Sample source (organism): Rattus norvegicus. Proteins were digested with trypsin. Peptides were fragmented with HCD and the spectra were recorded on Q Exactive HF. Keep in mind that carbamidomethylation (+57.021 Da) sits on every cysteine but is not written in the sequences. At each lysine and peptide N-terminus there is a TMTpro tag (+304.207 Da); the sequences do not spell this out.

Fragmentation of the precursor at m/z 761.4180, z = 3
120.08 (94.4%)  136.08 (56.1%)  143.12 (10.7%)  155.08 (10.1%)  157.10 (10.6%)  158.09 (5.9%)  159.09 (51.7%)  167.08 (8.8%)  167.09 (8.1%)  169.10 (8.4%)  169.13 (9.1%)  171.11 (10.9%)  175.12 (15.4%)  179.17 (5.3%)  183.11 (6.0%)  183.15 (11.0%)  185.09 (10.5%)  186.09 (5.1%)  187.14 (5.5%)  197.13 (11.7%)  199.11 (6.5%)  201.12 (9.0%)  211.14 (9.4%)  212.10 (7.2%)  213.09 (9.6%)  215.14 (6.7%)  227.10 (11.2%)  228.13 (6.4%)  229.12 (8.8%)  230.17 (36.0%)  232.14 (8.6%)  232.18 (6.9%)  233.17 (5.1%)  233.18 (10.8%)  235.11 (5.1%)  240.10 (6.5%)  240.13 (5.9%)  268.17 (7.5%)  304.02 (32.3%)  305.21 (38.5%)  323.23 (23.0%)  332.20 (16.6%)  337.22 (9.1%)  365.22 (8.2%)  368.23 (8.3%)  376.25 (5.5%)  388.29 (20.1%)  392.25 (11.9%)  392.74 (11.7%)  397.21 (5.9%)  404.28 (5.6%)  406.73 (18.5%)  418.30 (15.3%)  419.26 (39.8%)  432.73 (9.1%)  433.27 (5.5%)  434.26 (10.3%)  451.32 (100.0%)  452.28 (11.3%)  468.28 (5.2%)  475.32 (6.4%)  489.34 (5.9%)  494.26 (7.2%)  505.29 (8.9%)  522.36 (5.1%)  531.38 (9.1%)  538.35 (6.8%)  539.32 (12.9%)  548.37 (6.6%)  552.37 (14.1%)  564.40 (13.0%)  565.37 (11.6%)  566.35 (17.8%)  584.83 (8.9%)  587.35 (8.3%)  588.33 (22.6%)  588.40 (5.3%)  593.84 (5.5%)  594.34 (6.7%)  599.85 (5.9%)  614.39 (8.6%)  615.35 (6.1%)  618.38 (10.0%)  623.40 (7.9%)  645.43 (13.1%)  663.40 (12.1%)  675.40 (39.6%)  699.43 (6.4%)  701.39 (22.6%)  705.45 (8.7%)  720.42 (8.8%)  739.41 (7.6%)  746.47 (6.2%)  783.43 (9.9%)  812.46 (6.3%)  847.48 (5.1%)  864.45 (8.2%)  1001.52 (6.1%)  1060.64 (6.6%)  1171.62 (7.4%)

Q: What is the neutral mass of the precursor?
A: Result 2281.232 Da; calc: (m/z − 1.00728) × 3.

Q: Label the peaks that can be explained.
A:
mz,ion
175.12,y1 +R
232.14,y2 +G
588.33,y5 +GWI
1001.52,y9
1171.62,y11 +GL
434.26,b1 +E
505.29,b2 +A
618.38,b3 +L
675.40,b4 +G
812.46,b5 +H
406.73,b5++
584.83,b8++ +WLG
158.09,y1-NH3
159.09,W immonium
305.21,cleaved tag

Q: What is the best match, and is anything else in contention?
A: EALGHWLGLLNADGWIGR
Certainty: 99%
Also possible: none found